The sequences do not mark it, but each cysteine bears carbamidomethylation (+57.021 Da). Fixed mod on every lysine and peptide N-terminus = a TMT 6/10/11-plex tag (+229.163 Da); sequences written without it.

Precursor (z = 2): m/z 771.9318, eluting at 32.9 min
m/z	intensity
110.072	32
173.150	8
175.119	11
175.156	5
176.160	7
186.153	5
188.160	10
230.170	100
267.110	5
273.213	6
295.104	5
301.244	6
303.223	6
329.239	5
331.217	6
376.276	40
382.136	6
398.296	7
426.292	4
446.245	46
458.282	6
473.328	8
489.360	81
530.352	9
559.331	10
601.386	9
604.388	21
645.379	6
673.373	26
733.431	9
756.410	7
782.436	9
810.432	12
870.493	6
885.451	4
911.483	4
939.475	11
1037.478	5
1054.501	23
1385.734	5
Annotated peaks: {"376.28": "y1+", "489.36": "y2+", "604.39": "y3+", "733.43": "y4+", "870.49": "y5+", "331.22": "b1+", "446.25": "b2+", "559.33": "b3+", "673.37": "b4+", "810.43": "b5+", "939.48": "b6+", "1054.50": "b7+", "1037.48": "b7-NH3+", "303.22": "a1+", "645.38": "a4+", "782.44": "a5+", "911.48": "a6+", "267.11": "int. HE", "382.14": "int. HEN(+0.98)", "110.07": "immonium H", "230.17": "cleaved tag"}
Proposed peptide: TDLNHEN(+0.98)LK
ID confidence: 99%
Elemental formula: C61[13C]8H113N15[15N]2O22
Calculated mass: 1541.8455 Da
Precursor mass error: +2.3 ppm
Cleavages seen: 8 of 8
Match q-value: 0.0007
Species: Mus musculus

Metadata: The sample is from Mus musculus. The sample: material: skeletal muscle. Digestion was done with trypsin. The experiment used Q Exactive HF as its mass spectrometer.